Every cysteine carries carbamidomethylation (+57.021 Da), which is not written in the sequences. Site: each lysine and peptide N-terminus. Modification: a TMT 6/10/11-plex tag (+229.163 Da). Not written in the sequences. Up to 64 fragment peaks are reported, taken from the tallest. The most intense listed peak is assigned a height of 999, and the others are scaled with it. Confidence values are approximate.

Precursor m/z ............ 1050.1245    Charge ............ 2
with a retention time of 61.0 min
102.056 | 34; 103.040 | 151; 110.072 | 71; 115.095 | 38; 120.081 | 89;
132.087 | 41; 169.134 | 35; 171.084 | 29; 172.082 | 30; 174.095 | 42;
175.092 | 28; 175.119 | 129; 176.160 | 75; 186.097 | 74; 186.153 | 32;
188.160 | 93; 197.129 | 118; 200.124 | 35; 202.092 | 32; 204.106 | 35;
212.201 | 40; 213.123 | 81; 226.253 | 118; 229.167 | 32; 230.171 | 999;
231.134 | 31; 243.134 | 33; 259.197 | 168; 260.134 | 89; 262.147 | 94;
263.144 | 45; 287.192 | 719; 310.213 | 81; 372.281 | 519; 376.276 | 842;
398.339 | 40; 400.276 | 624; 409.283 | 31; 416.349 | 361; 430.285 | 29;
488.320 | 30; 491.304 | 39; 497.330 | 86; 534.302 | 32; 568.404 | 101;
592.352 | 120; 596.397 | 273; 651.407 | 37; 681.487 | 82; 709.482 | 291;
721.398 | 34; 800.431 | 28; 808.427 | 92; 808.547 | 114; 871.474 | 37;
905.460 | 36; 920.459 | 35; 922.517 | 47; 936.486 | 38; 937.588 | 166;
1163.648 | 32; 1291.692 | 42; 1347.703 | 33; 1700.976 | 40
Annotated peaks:
  230.171 intact tag
  376.276 y1+
  287.192 b1+
  400.276 b2+
  372.281 a2+
  709.482 b5+
  596.397 b4+
  259.197 a1+
  937.588 b7+
  592.352 y3+
  197.129 int(PV)
  808.547 b6+
  568.404 a4+
  808.427 y5+
  497.330 b3+
  681.487 a5+
  310.213 int(LPV)
  1291.692 y9+
  491.304 y2+
  936.486 y6+
  651.407 int(PVLVEL)
  169.134 int(PV-CO)
  721.398 y4+
  102.056 immonium E
  243.134 int(EL)
  409.283 int(PVLV)
Assignment: GLPVLVELLQSETDK
Chance of being right: 99%
Mods: only the fixed ones | Cleavages seen: 13 of 14 | Species: Mus musculus | Stretches of unproven order: none

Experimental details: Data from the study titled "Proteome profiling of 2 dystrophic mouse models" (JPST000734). The sample was taken from Mus musculus. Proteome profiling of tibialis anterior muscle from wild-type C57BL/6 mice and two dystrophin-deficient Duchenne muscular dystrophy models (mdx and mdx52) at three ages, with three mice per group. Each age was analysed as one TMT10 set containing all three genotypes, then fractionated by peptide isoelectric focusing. Recorded for this sample: strain: C57BL/6 background; material: tibialis anterior muscle; health: mixed: healthy and Duchenne muscular dystrophy models; time: 16 weeks of age; multiplexed genotypes: wild type, mdx, mdx52 (3 mice each); fraction: IEF fraction 32. Peptides were produced with trypsin as the protease. Instrument and fragmentation method: Q Exactive, HCD.